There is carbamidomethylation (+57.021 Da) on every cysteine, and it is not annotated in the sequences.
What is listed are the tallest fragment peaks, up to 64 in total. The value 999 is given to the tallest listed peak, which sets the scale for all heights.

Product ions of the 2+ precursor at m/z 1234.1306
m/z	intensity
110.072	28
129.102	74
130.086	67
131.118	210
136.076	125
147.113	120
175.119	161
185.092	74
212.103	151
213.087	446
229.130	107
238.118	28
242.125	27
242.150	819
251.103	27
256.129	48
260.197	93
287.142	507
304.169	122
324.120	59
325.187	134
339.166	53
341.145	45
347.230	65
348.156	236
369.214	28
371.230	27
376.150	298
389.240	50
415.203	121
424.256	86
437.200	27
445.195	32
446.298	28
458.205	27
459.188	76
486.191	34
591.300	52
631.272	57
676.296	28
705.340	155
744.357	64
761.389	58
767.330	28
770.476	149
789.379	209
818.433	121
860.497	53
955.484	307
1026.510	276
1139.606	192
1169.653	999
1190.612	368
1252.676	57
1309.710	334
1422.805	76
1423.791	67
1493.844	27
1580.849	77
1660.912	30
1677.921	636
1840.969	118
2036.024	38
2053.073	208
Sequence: (ac)-MIQPDYPSALGLLAHLNSDELK (99%)
Elemental formula: C110H175N27O35S; Monoisotopic mass: 2466.2465 Da; Mass error: +0.1 ppm; Matched intensity: 64%; Cleavages seen: 18 of 21; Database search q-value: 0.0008; Protein's organism: Spodoptera frugiperda; Neutral mass: 2466.247 Da; Residues whose order the peaks leave open: M1-I2, P4-D5, S18-D19
Interpreted peaks: 242.150 is internal IQ, 1677.921 is y16, 287.142 is b2, 213.087 is internal PD, 1309.710 is y12, 955.484 is y8, 376.150 is internal PDY, 1026.510 is y9, 348.156 is internal YPS, 2053.073 is y19, 1139.606 is y10, 705.340 is y6, 136.076 is imm. Y, 818.433 is y7, 415.203 is b3, 147.113 is y1, 1840.969 is y17, 260.197 is y2, 1580.849 is y15, 1422.805 is y13, 185.092 is internal PS, 129.102 is y1-H2O, 130.086 is y1-NH3, 631.272 is internal PDYPSA, 1252.676 is y11, 591.300 is y5, 389.240 is y3, 256.129 is internal PSA, 341.145 is internal QPD, 2036.024 is y19-NH3, 445.195 is internal SDEL, 1660.912 is y16-NH3, 238.118 is internal PSA-H2O, 110.072 is imm. H, 369.214 is internal PSAL, 371.230 is y3-H2O, 1493.844 is y14

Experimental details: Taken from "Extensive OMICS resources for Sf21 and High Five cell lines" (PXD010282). Species in the dataset: Spodoptera frugiperda and Trichoplusia ni. The sample: strain: Sf21; material: cells; extract: tryptic peptides, high pH reversed-phase prefractionated; method: MaxQuant Andromeda peak list, HCD FTMS. Protein cleavage by trypsin. Fragment m/z values are singly charged equivalents where a charge could be assigned, and as recorded otherwise.